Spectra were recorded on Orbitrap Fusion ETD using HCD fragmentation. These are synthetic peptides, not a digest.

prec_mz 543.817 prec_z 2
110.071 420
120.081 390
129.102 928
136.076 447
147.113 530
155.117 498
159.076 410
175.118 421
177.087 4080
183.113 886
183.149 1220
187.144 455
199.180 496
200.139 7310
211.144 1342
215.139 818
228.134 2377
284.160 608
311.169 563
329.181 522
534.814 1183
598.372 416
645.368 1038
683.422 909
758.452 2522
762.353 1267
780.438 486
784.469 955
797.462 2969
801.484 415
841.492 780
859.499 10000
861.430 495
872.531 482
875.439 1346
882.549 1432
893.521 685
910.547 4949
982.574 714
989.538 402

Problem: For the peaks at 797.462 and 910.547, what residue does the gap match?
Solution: Difference 113.085, in line with leucine or isoleucine (L/I) (residue mass 113.084).

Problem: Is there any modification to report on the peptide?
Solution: Negative.

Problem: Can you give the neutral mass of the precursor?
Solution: The m/z less the proton mass (1.00728), all multiplied by 2, is 1085.619 Da.

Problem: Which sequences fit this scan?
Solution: {"NLTIRAGALTG": "firm, 99%"}

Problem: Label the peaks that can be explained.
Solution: y9 (859.50); a2 (200.14); b9 (910.55); y2 (177.09); b8 (797.46); y8 (758.45); b2 (228.13); a9 (882.55); precursor-H2O 2+ (534.81); y7 (645.37); internal-LT (215.14); y9-H2O (841.49); b9-NH3 (893.52); b3-H2O (311.17); b3 (329.18); b8-NH3 (780.44); internal-LT-CO (187.14); b5 (598.37); y2-H2O (159.08)